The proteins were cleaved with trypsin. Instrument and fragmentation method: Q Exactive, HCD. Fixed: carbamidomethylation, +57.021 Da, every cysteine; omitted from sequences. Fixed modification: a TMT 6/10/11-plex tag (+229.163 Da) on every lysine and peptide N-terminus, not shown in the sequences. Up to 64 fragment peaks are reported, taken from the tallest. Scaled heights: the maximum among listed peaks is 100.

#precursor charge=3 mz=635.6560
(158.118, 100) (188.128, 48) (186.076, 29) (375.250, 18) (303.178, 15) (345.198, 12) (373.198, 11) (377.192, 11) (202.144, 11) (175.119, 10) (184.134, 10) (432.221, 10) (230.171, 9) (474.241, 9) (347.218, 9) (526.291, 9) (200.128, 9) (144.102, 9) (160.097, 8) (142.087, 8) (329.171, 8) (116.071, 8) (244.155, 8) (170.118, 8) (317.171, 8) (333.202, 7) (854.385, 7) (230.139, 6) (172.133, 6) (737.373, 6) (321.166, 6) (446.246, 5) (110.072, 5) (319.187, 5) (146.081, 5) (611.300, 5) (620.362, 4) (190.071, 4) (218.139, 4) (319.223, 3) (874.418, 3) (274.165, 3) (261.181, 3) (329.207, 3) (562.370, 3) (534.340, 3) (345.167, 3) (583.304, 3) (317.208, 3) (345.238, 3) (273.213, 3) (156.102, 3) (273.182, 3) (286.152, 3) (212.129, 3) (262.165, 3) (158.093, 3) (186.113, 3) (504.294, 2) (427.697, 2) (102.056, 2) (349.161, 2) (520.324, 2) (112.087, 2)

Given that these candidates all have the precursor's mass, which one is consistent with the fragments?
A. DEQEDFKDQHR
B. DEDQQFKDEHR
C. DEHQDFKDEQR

Option C.

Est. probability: 0.99
Assigned peaks: 102.056 Imm-E | 110.072 Imm-H | 112.087 Imm-R-NH3 | 158.093 y1-NH3 | 175.119 y1 | 230.171 whole tag | 286.152 y2-NH3 | 303.178 y2 | 345.198 b1 | 427.697 b5++ | 432.221 y3 | 446.246 a2 | 474.241 b2 | 526.291 y6++ | 583.304 a3 | 611.300 b3 | 737.373 b8++ | 854.385 b5